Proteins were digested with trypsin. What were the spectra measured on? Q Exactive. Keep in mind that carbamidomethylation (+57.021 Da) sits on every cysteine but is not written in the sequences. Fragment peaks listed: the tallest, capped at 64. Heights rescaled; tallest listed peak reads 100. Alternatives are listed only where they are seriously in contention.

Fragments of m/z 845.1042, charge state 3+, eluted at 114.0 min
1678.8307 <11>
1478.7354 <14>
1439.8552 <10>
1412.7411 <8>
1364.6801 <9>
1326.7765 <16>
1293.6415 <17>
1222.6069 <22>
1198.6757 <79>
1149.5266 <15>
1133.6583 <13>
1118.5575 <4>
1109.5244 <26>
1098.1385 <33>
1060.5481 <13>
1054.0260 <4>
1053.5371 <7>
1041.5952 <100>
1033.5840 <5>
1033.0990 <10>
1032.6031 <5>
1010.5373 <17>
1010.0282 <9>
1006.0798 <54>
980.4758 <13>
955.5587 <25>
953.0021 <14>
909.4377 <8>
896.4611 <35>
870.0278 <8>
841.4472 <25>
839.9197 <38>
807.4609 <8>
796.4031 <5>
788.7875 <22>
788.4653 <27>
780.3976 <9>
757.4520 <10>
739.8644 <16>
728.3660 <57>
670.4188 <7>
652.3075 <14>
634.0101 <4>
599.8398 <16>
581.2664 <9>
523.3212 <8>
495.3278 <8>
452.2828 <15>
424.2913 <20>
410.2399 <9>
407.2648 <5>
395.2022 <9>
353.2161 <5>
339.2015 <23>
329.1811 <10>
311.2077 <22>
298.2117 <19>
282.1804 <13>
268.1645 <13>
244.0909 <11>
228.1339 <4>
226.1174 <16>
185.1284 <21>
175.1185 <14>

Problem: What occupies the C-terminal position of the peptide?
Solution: R (arginine).

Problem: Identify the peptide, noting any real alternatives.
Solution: VADQTNLLSLNAAIEAEKAGEYGR
ID confidence: 0.99

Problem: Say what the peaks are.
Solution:
y1 175.1185
TNL internal 329.1811
y3 395.2022
y5 581.2664
y6 652.3075
y14(2+) 739.8644
y7 780.3976
y15(2+) 796.4031
y16(2+) 839.9197
y17(2+) 896.4611
y8 909.4377
y18(2+) 953.0021
y9 980.4758
y19(2+) 1010.0282
y19(2+) M+1 1010.5373
y20(2+) 1060.5481
y10 1109.5244
y11 1222.6069
y12 1293.6415
y13 1364.6801
y14 1478.7354
y16 1678.8307
Apparently also in the isolation window: LGPALATGNSVILKPSEKSPLTAIR [z=3] - b3 268.1645, b4 339.2015, b5 452.2828, b6 523.3212, y6 670.4188, y7 757.4520, y11 1198.6757, y12 1326.7765, y13 1439.8552